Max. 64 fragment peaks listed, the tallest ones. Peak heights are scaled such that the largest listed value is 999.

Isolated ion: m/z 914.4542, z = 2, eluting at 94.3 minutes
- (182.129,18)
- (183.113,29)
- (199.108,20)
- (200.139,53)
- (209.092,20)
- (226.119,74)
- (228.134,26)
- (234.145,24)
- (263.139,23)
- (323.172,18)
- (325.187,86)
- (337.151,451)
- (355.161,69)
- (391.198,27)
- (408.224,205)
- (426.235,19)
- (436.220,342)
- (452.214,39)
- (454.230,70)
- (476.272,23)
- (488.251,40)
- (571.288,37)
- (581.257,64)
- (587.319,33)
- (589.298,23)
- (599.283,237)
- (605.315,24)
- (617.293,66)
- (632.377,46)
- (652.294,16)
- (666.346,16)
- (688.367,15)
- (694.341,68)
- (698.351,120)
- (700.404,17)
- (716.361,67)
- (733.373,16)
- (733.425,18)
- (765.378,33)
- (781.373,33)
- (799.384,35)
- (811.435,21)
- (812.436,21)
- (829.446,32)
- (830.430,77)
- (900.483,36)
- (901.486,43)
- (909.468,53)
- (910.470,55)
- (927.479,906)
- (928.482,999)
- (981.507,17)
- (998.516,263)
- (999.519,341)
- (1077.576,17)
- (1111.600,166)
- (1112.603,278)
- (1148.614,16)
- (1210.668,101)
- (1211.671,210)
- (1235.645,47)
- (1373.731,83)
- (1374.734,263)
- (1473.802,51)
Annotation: 1235.645 [y11]; 632.377 [y5]; 733.425 [y6]; 1077.576 [y9]; 1148.614 [y10]
Possible peptides:
  TM[Oxidation]GSTVSAC[Carbamidomethyl]LATPFQIK (confidence 90%)
Formula: C78H130N20O26S2 | Bond coverage: 5 of 16 | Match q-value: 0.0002 | Stretches of unproven order: T1-V6, C9-A11, P13-K17

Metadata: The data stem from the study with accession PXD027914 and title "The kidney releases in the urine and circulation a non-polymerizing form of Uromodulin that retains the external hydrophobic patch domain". Experimental condition: organism: Homo sapiens; method: Orbitrap Fusion Lumos, trypsin digest, EThcD. Proteins were proteolysed with trypsin. Which fragmentation method? HCD.